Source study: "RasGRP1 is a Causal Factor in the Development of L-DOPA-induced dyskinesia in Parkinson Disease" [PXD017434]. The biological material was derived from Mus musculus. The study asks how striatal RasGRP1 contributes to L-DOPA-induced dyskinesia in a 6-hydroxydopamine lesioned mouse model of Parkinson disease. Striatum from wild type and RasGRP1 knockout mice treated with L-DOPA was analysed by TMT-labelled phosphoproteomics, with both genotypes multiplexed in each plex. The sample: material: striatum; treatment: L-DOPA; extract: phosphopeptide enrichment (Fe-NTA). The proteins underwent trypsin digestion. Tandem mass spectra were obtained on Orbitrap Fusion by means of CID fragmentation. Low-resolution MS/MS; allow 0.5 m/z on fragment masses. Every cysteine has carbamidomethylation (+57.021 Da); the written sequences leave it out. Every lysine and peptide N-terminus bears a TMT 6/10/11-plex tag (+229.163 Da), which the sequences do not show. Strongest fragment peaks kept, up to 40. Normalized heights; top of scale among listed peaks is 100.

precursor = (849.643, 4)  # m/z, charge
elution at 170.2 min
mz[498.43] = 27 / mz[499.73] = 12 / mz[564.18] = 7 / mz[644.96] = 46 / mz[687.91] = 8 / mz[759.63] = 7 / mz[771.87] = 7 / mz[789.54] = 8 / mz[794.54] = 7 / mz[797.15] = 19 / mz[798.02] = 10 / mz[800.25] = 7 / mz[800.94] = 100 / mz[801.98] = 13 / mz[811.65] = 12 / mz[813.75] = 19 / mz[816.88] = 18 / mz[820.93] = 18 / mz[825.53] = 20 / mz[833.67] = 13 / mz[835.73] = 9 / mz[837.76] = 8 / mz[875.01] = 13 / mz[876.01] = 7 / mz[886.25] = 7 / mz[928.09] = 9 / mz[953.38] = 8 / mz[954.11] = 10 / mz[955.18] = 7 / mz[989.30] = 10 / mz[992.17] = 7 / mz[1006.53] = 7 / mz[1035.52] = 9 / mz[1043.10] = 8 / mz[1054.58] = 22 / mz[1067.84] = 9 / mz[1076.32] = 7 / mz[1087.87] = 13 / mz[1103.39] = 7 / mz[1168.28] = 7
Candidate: WALSTEDANASDPSAEGTAS[+79.9663]PESDAQPLIR
Probability: 35%
Next best: WALSTEDANASDPSAEGTASPES[+79.9663]DAQPLIR, probability 15%
Observed mass: 3394.543 Da
Interpreted peaks (top candidate):
- 498.43: y4
- 644.96: b10 2+
- 816.88: y15-H2O 2+
- 825.53: precursor-H3PO4 4+
- 953.38: y18 2+
- 1054.58: y20 2+
- 1103.39: b8